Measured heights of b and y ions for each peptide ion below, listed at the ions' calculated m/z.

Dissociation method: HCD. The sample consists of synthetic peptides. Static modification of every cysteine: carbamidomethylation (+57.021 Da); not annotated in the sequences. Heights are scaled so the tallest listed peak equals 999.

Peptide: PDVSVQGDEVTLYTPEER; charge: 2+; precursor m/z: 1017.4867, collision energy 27
175.1190 <90> [y1], 213.0870 <380> [b2], 304.1616 <140> [y2], 312.1554 <480> [b3], 399.1874 <300> [b4], 498.2558 <190> [b5],
530.2569 <849> [y4], 626.3144 <220> [b6], 631.3046 <809> [y5], 683.3359 <40> [b7], 794.3679 <480> [y6], 798.3629 <190> [b8],
907.4520 <280> [y7], 911.4469 <100> [y16(2+)], 927.4054 <150> [b9], 1008.4996 <999> [y8], 1026.4739 <270> [b10], 1107.5681 <250> [y9],
1127.5215 <110> [b11], 1236.6107 <260> [y10], 1240.6056 <100> [b12], 1351.6376 <140> [y11], 1403.6689 <120> [b13], 1408.6591 <769> [y12],
1504.7166 <140> [b14], 1536.7177 <759> [y13], 1635.7860 <160> [y14], 1722.8181 <240> [y15]

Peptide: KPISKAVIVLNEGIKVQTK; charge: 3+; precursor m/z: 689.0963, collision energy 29
147.1128 <768> [y1], 226.1550 <307> [b2], 248.1605 <307> [y2], 339.2391 <384> [b3], 376.2191 <231> [y3], 387.2476 <231> [y7(2+)],
419.2815 <461> [b8(2+)], 426.2711 <231> [b4], 451.7689 <231> [y8(2+)], 468.8157 <461> [b9(2+)], 475.2875 <461> [y4], 508.7904 <384> [y9(2+)],
525.3577 <154> [b10(2+)], 554.3661 <154> [b5], 565.3324 <461> [y10(2+)], 603.3824 <538> [y5], 614.8666 <154> [y11(2+)], 625.4032 <154> [b6],
646.9005 <77> [b12(2+)], 671.4086 <154> [y12(2+)], 675.4112 <154> [b13(2+)], 724.4716 <461> [b7], 731.9532 <154> [b14(2+)], 756.4614 <307> [y14(2+)],
773.4880 <999> [y7], 837.5557 <384> [b8], 845.5349 <77> [b16(2+)], 864.0249 <384> [y16(2+)], 902.5306 <538> [y8], 909.5642 <231> [b17(2+)],
920.5670 <307> [y17(2+)], 936.6241 <461> [b9], 969.0933 <691> [y18(2+)], 1016.5735 <922> [y9], 1049.7081 <154> [b10], 1129.6576 <615> [y10],
1228.7260 <231> [y11]

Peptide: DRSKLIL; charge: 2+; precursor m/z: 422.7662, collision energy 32
132.1019 <150> [y1], 244.1348 <20> [b4(2+)], 245.1860 <170> [y2], 272.1353 <80> [b2], 300.6768 <400> [b5(2+)], 357.2189 <320> [b6(2+)],
359.1674 <30> [b3], 365.2527 <50> [y6(2+)], 487.2623 <559> [b4], 600.3464 <999> [b5], 713.4304 <160> [b6]

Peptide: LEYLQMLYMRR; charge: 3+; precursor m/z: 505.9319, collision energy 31
175.1190 <40> [y1], 243.1339 <110> [b2], 435.2278 <40> [y6(2+)], 499.2571 <120> [y7(2+)], 555.7992 <180> [y8(2+)], 625.3239 <10> [y4],
637.3308 <999> [y9(2+)], 701.8521 <500> [y10(2+)], 869.4484 <10> [y6]